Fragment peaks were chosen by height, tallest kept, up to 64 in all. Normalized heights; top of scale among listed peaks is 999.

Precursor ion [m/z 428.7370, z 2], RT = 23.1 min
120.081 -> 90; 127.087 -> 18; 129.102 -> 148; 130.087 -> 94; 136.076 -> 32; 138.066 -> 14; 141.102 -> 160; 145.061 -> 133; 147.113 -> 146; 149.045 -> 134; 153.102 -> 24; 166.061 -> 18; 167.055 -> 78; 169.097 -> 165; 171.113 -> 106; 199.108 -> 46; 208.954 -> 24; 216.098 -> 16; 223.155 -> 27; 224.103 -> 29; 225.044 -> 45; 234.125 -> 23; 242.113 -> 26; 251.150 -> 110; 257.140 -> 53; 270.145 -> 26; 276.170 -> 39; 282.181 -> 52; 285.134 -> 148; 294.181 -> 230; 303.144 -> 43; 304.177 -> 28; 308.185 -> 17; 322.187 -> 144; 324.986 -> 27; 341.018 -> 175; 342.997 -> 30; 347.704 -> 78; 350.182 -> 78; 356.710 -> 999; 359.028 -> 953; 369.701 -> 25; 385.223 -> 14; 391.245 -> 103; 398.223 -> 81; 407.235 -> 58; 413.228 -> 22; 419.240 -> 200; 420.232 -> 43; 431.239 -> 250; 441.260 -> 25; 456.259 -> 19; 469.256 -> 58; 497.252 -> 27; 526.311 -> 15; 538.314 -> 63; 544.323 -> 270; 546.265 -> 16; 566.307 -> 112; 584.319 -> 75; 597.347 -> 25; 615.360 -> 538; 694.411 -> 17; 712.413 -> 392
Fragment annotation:
mz,ion
356.71,y6++
615.36,y5+
712.41,y6+
544.32,y4+
431.24,y3+
294.18,y2+
419.24,int(PALH)
169.10,int(PA)
141.10,int(PA-CO)
129.10,y1-H2O+
285.13,int(HF)
147.11,y1+
322.19,int(ALH)
145.06,b1+
566.31,int(PALHF)
251.15,int(LH)
130.09,y1-NH3+
120.08,immonium F
469.26,int(ALHF)
257.14,int(HF-CO)
282.18,int(PAL)
276.17,y2-H2O+
224.10,b2-H2O+
223.16,int(LH-CO)
242.11,b2+
413.23,y3-H2O+
308.19,y5++
526.31,y4-H2O+
Leading candidate: [Carbamyl]-TPALHFK [fairly confident, 85%]
Calculated mass: 855.4603 Da | Explained intensity: 64% | Cleavages seen: 6 of 6 | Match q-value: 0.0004 | From protein: Apolipoprotein B-100 (APOB, P04114) | Position in protein: 1318-1324 | Protein's organism: Homo sapiens | Order not shown by the fragments: none

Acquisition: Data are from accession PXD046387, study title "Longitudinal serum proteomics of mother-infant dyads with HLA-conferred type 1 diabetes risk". The sample under study is from Homo sapiens. Sample conditions: material: serum; clinical group: HLA-conferred type 1 diabetes risk; time: time of delivery. The proteins were cleaved with trypsin. Mass spectrometer: Q Exactive HF. Fragmentation method: HCD.